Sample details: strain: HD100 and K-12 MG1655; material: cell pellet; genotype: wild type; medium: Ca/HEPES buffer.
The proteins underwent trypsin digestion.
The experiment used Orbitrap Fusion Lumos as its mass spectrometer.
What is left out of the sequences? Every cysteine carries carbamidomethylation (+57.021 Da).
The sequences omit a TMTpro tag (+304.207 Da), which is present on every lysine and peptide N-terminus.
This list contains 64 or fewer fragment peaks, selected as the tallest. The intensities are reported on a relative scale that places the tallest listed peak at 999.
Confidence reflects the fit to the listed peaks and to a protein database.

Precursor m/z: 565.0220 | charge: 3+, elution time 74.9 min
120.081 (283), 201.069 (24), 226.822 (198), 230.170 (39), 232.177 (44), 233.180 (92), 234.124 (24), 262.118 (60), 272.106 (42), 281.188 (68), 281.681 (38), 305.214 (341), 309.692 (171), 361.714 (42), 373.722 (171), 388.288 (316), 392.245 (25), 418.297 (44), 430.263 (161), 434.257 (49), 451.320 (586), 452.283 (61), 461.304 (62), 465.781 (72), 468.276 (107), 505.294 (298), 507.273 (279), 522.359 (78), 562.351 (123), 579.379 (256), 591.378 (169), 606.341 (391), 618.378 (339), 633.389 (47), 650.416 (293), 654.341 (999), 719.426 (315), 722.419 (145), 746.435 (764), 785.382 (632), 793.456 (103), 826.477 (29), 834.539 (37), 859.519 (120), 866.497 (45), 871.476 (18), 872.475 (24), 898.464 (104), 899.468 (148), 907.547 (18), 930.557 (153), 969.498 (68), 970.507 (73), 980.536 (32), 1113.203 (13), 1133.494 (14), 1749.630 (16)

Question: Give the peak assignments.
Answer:
| m/z | ion |
|---|---|
| 746.435 | b4 |
| 451.320 | y1 |
| 305.214 | intact tag |
| 618.378 | b3 |
| 505.294 | b2 |
| 650.416 | y3 |
| 579.379 | y2 |
| 930.557 | b6 |
| 562.351 | y2-NH3 |
| 859.519 | b5 |
| 434.257 | b1 |
| 633.389 | y3-NH3 |
| 281.681 | y2-NH3++ |
| 834.539 | y5 |

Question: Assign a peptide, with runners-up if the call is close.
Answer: EALQLALAQK - 0.99

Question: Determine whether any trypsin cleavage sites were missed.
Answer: Count: 0.

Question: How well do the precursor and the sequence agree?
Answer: +0.6 ppm, based on a calculated m/z of 565.0216.

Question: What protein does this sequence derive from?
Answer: Haem-binding uptake Tiki superfamily ChaN domain-containing protein (Bd2106, Q6MLA7), residues 471 to 480.

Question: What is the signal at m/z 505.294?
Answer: Peak at m/z 505.294, assigned b2: the first 2 residues (EA), charge 1+.